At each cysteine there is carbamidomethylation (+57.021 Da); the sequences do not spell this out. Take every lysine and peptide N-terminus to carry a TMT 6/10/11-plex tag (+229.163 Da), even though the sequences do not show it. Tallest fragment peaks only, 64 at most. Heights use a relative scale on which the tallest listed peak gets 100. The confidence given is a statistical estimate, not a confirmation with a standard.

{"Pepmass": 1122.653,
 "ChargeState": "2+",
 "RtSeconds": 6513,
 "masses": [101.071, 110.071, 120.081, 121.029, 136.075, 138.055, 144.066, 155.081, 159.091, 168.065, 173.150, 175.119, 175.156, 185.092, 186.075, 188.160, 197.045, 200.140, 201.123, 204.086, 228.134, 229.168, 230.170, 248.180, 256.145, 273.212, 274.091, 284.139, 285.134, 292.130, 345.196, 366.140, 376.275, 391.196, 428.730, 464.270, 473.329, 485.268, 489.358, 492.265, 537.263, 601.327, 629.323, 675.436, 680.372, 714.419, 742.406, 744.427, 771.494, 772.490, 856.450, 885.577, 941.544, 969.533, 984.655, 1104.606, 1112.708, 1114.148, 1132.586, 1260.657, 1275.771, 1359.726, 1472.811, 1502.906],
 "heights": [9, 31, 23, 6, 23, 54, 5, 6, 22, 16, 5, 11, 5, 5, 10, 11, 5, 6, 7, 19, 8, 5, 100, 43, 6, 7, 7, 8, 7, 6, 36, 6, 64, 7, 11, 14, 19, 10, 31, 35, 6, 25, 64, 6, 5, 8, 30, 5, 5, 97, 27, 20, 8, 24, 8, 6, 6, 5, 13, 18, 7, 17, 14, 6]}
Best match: DFHINLYQVLPWLK
Certainty: secure
Mods: only the fixed ones; Formula: C104[13C]8H168N22[15N]2O24; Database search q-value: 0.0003; Protein match: Complement factor B (CFB, P81187)
Identified fragments:
101.071	imm. Q
110.071	imm. H
120.081	imm. F
136.075	imm. Y
159.091	imm. W
200.140	int. IN-CO
228.134	int. IN
230.170	cleaved tag
256.145	int. PW-CO
284.139	int. PW
285.134	int. FH
292.130	int. YQ
345.196	b1
376.275	y1
391.196	int. NLY
464.270	a2
489.358	y2
492.265	b2
601.327	a3
629.323	b3
675.436	y3
680.372	b9++
742.406	b4
772.490	y4
856.450	b5
885.577	y5
941.544	a6
969.533	b6
1104.606	a7
1112.708	y7
1114.148	prec-NH3++
1132.586	b7
1260.657	b8
1275.771	y8
1359.726	b9
1472.811	b10
1502.906	y10

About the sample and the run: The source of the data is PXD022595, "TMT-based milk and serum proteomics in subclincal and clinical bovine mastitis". Origin (species): Bos taurus. The sample: material: serum. The enzyme used for digestion was trypsin. Spectrometer: Q Exactive.